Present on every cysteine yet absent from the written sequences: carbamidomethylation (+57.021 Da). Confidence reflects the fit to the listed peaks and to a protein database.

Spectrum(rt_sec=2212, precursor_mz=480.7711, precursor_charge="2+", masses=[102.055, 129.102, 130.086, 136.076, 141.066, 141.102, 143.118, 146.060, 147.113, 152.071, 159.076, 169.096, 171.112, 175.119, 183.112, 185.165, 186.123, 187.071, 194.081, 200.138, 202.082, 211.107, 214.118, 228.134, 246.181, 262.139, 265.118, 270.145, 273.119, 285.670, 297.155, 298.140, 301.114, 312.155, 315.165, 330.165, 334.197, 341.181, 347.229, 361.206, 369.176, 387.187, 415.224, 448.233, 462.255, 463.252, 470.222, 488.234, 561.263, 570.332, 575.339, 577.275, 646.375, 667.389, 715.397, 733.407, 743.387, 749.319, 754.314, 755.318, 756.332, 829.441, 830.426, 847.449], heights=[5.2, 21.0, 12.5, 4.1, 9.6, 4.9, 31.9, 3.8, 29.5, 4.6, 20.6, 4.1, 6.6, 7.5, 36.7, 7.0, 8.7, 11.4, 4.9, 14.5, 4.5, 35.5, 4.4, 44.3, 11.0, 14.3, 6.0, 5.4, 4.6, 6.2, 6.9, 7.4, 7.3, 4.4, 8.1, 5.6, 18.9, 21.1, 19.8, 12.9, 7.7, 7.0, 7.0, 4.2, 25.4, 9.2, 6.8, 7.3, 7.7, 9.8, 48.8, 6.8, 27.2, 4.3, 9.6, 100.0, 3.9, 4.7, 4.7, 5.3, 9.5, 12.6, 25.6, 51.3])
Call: LNSALDTVK
Match confidence: confident, 99%
Competing matches: nothing close
Modifications: none
Chemical formula: C41H73N11O15
Monoisotopic mass: 959.5288 Da
Share of listed intensity explained: 64%
Backbone bonds with an ion: 8 of 8
Protein match: methylenetetrahydrofolate reductase (NADH) (AXG93_544s1010, A0A176VGK9)
Protein positions: 92-100
Organism: Marchantia polymorpha
Order taken from the database: none
Fragment ions:
y1-H2O: 129.10
y1-NH3: 130.09
internal SA-H2O: 141.07
y1: 147.11
internal SA: 159.08
a2: 200.14
internal NS: 202.08
b2-NH3: 211.11
b2: 228.13
y2: 246.18
internal NSA: 273.12
b3-H2O: 297.16
b3-NH3: 298.14
internal LDT-H2O: 312.16
b3: 315.17
internal LDT: 330.17
y3: 347.23
b4-NH3: 369.18
internal SALD: 387.19
y8-H2O²⁺: 415.22
y4: 462.26
y5: 575.34
y6: 646.38
y7-H2O: 715.40
y7: 733.41
y8-H2O: 829.44
y8-NH3: 830.43
y8: 847.45

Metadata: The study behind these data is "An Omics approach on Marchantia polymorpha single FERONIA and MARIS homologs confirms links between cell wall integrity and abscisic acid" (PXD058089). Biological source: Marchantia polymorpha. The proteins underwent trypsin digestion. MS2 spectra: HCD, acquired on Q Exactive Plus.